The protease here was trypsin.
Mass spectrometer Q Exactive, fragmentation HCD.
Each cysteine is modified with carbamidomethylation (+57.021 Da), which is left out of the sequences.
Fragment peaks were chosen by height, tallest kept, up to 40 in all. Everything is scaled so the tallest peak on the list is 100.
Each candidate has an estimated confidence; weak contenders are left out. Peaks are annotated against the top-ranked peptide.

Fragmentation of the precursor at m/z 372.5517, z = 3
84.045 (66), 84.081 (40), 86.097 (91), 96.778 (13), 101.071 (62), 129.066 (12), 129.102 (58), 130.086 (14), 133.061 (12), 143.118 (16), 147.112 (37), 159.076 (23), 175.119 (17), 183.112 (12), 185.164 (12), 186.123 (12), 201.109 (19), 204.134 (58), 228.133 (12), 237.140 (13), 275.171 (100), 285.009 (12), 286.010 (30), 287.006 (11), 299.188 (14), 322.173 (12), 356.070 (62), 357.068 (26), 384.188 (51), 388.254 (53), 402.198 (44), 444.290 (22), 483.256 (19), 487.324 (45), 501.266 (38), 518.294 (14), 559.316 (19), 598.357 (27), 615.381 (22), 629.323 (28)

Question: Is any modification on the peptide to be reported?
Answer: Negative.

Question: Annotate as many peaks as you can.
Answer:
147.11 → y1
204.13 → y2
275.17 → y3
388.25 → y4
487.32 → y5
615.38 → y6
186.12 → b2
402.20 → b4
501.27 → b5
629.32 → b6
129.10 → y1-H2O
130.09 → y1-NH3
598.36 → y6-NH3
384.19 → b4-H2O
483.26 → b5-H2O
129.07 → int AG
228.13 → int VQ
84.05 → Imm-Q-NH3
84.08 → Imm-K-NH3
86.10 → Imm-L/I
101.07 → Imm-Q

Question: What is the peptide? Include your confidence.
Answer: KGDTVQVIAGK
How sure: very strong, 99%